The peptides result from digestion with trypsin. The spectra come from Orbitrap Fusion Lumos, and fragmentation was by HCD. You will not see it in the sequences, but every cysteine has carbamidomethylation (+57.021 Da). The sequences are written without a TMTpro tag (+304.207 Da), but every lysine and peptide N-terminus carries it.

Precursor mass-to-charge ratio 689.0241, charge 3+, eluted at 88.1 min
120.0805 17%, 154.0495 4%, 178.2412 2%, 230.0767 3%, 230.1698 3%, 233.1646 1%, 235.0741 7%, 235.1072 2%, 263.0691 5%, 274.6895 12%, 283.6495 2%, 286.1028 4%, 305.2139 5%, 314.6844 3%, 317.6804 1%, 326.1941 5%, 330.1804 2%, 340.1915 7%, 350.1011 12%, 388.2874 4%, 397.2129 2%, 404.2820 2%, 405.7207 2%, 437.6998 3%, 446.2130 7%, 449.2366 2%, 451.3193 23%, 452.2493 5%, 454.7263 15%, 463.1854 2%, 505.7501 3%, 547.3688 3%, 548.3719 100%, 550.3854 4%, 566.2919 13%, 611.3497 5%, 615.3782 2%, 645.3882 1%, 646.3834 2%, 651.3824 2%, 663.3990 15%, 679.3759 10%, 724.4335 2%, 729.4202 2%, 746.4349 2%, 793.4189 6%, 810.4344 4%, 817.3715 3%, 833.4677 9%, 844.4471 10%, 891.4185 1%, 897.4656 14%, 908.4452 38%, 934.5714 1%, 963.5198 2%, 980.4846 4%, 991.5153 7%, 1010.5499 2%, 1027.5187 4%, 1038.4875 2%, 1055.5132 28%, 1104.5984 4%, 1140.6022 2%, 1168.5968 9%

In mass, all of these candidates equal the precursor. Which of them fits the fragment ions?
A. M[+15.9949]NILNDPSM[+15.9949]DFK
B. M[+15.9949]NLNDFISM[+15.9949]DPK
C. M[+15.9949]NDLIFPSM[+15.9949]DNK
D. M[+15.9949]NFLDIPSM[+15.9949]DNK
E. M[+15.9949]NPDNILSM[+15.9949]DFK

M[+15.9949]NLNDFISM[+15.9949]DPK, candidate B.

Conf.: almost certain, 99%
Peak assignments: [(548.3719, "y(2)"), (908.4452, "b(5)"), (1055.5132, "b(6)"), (451.3193, "y(1)"), (120.0805, "imm F"), (663.3990, "y(3)"), (897.4656, "y(5)"), (566.2919, "b(2)"), (274.6895, "y(2)++"), (350.1011, "int(SM[+15.9949]D)"), (679.3759, "b(3)"), (844.4471, "b(5)-CH4SO"), (1168.5968, "b(7)"), (833.4677, "y(5)-CH4SO"), (991.5153, "b(6)-CH4SO"), (235.0741, "int(SM[+15.9949])"), (793.4189, "b(4)"), (452.2493, "b(1)"), (305.2139, "whole tag"), (263.0691, "int(M[+15.9949]D)"), (1104.5984, "b(7)-CH4SO"), (810.4344, "y(4)"), (1027.5187, "a(6)"), (230.0767, "int(ND)"), (449.2366, "y(5)++"), (615.3782, "b(3)-CH4SO"), (746.4349, "y(4)-CH4SO"), (1038.4875, "b(6)-NH3"), (729.4202, "b(4)-CH4SO"), (1010.5499, "y(6)"), (1140.6022, "a(7)"), (463.1854, "int(ISM[+15.9949]D)"), (651.3824, "a(3)"), (405.7207, "y(4)++"), (645.3882, "y(3)-H2O"), (891.4185, "b(5)-NH3")]